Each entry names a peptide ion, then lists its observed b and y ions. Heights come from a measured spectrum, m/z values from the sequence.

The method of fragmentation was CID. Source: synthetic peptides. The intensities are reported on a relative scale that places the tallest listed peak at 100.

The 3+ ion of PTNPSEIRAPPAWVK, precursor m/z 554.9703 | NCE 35
BEGIN PEAKS
199.1077;6 "b2",
313.1506;4 "b3",
432.2605;1 "y3",
519.3163;26 "y9^2",
532.2802;1 "b10^2",
616.3251;4 "b12^2",
626.2780;6 "b6",
627.3537;4 "y11^2",
675.8801;33 "y12^2",
697.4032;1 "y6",
709.3647;6 "b13^2",
732.9016;100 "y13^2",
758.8990;3 "b14^2",
768.4403;5 "y7",
783.4254;44 "y14^2"
END PEAKS

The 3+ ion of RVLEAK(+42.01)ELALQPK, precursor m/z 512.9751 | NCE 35
BEGIN PEAKS
185.1341;1 "b3^2",
244.1656;26 "y2",
335.2183;15 "y6^2",
369.2609;2 "b3",
370.2267;40 "b6^2",
372.2242;33 "y3",
399.7396;7 "y7^2",
434.7480;52 "b7^2",
485.3082;66 "y4",
491.2900;100 "b8^2",
498.3035;6 "b4",
520.3110;2 "y9^2",
526.8086;92 "b9^2",
556.3453;65 "y5",
569.3406;8 "b5",
583.3506;75 "b10^2",
584.8323;2 "y10^2",
647.3799;72 "b11^2",
669.4294;31 "y6",
695.9062;2 "b12^2",
739.4461;10 "b6",
798.4720;30 "y7",
868.4887;18 "b7",
981.5728;2 "b8",
1052.6099;4 "b9"
END PEAKS

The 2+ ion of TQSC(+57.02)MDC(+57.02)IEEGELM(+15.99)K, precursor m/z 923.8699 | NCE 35
BEGIN PEAKS
294.1482;5 "y2",
317.1456;7 "b3",
407.2323;17 "y3",
477.1762;6 "b4",
536.2748;5 "y4",
562.7518;1 "y9^2",
593.2963;39 "y5",
608.2167;4 "b5",
685.7855;6 "y11^2",
722.3389;35 "y6",
723.2437;22 "b6",
765.8008;12 "y12^2",
809.3168;100 "y13^2",
851.3815;54 "y7",
873.3461;6 "y14^2",
883.2743;20 "b7",
964.4656;22 "y8",
996.3583;16 "b8",
1124.4962;33 "y9",
1125.4010;25 "b9",
1239.5232;40 "y10",
1254.4435;18 "b10",
1311.4650;6 "b11",
1370.5636;29 "y11",
1440.5076;14 "b12",
1530.5944;25 "y12",
1553.5917;13 "b13",
1617.6263;76 "y13",
1700.6271;12 "b14"
END PEAKS

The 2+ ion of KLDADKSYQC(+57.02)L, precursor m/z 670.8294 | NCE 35
BEGIN PEAKS
242.1863;8 "b2",
272.1423;10 "b5^2",
292.1326;51 "y2",
357.2133;25 "b3",
399.6944;2 "y6^2",
420.1911;8 "y3",
428.2504;10 "b4",
461.2375;2 "b8^2",
525.2667;14 "b9^2",
543.2773;55 "b5",
550.2399;3 "y9^2",
583.2545;13 "y4",
605.2820;68 "b10^2",
606.7819;6 "y10^2",
758.4043;11 "b7",
798.3815;43 "y6",
913.4084;26 "y7",
921.4677;44 "b8",
984.4455;55 "y8",
1049.5262;100 "b9",
1099.4724;84 "y9",
1212.5565;58 "y10"
END PEAKS